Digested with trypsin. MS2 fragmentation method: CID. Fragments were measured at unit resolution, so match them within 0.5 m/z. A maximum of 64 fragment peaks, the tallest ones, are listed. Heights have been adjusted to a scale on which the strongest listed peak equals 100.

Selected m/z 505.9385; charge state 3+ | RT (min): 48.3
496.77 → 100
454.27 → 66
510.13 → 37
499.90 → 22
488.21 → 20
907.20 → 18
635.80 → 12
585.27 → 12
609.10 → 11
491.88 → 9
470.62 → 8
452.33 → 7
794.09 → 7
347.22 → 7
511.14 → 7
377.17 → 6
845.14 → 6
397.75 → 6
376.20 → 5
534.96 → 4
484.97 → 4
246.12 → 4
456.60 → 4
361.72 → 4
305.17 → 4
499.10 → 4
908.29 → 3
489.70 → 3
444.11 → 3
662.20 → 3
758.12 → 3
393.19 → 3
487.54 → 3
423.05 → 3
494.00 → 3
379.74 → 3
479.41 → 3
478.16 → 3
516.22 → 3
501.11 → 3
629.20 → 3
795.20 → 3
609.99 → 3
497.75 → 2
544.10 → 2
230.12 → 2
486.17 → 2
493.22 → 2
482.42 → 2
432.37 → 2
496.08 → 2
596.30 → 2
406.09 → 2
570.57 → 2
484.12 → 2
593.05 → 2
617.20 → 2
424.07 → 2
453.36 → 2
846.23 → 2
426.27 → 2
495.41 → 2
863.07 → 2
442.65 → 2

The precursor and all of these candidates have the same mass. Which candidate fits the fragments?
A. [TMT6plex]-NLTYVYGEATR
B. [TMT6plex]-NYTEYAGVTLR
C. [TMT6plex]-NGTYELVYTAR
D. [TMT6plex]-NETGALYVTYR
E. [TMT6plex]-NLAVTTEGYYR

C: [TMT6plex]-NGTYELVYTAR. Count of matched b and y ions: 4 for A, 3 for B, 9 for C, 0 for D and 1 for E.

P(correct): 0.99
Peak labels: y2+ = 246.12; y5++ = 305.17; y6++ = 361.72; b6++ = 454.27; precursor-H2O+++ = 499.90; y4+ = 510.13; y4+ M+1 = 511.14; b8++ = 585.27; y5+ = 609.10; y5+ M+1 = 609.99; b9++ = 635.80; b5+ = 794.09; b5+ M+1 = 795.20; b6+ = 907.20; b6+ M+1 = 908.29